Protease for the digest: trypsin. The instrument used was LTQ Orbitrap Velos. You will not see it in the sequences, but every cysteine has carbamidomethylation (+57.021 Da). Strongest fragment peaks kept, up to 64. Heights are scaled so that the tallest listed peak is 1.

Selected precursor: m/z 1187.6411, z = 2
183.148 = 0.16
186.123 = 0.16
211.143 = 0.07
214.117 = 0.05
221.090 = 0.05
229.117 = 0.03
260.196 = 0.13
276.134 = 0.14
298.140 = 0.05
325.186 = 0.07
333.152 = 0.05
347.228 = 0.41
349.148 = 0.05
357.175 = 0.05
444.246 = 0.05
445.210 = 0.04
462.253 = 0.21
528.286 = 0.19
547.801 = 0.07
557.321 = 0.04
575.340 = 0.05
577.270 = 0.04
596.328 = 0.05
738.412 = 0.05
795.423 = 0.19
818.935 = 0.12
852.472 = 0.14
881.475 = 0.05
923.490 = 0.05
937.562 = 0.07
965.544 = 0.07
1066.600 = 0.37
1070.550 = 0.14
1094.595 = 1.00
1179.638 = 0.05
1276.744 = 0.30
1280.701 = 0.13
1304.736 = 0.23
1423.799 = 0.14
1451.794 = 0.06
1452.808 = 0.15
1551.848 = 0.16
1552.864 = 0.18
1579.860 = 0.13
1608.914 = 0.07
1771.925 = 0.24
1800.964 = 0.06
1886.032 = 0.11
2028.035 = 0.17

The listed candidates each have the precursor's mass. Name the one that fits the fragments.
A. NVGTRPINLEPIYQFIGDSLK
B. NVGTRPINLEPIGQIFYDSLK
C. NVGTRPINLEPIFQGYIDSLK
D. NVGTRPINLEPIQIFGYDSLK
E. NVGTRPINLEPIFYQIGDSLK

C - NVGTRPINLEPIFQGYIDSLK. The matched b and y ions number 16 for A, 16 for B, 21 for C, 16 for D and 18 for E.

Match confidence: 99%
Annotation:
| m/z | ion |
|---|---|
| 183.15 | int PI-CO |
| 186.12 | a2 |
| 211.14 | int PI |
| 214.12 | b2 |
| 221.09 | int GY |
| 229.12 | int ID |
| 260.20 | y2 |
| 276.13 | int FQ |
| 325.19 | int PIN |
| 333.15 | int FQG |
| 347.23 | y3 |
| 349.15 | int QGY |
| 357.18 | int NLE |
| 444.25 | y4-H2O |
| 462.25 | y4 |
| 528.29 | b5 |
| 547.80 | b10^2 |
| 557.32 | y5-H2O |
| 575.34 | y5 |
| 596.33 | b11^2 |
| 738.41 | b7 |
| 795.42 | y7 |
| 818.94 | b15^2 |
| 852.47 | b8 |
| 923.49 | y8 |
| 937.56 | a9 |
| 965.54 | b9 |
| 1066.60 | a10 |
| 1070.55 | y9 |
| 1094.60 | b10 |
| 1280.70 | y11 |
| 1304.74 | b12 |
| 1423.80 | a13 |
| 1451.79 | b13 |
| 1579.86 | b14 |
| 2028.04 | b18 |